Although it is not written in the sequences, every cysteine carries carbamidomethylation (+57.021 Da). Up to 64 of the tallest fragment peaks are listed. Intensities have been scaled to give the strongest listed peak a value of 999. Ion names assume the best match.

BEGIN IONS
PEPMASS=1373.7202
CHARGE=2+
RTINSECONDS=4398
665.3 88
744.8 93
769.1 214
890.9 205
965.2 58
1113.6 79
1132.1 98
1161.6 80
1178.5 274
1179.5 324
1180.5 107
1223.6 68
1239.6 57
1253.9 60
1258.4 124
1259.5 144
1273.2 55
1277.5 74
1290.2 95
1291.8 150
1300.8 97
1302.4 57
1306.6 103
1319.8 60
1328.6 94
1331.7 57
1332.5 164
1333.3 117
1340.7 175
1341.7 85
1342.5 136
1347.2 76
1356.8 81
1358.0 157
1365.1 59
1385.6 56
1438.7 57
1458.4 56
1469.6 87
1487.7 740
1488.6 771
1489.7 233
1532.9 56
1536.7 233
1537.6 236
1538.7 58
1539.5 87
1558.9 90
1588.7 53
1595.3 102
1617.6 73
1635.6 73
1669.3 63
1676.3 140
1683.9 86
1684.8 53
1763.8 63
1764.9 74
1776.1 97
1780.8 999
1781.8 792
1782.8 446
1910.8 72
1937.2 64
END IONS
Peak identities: {"y6": 665.3, "y10": 1178.5, "y11 +V": 1277.5, "y13 +PL": 1487.7, "y13++": 744.8, "y15 +PV": 1683.9, "y16 +P": 1780.8, "y16++": 890.9, "y23++": 1273.2, "b9": 965.2, "b12 +PPV": 1258.4, "y10-NH3": 1161.6, "y11-H2O": 1259.5, "y13-H2O": 1469.6, "y16-NH3": 1763.8, "y13 isotope": 1488.6, "y15 isotope": 1684.8, "y16-NH3 isotope": 1764.9, "y16 isotope": 1781.8}
Ranked matches:
1. SLFSSAENEPPVPLVGNWRPPQPVK as its M+1 isotope	0.80
2. another sequence or form	0.20
Measured neutral mass: 2745.426 Da (M+1 peak)

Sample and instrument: Digestion was done with trypsin. Precursor fragmentation: CID. Low-resolution MS/MS; allow 0.5 m/z on fragment masses.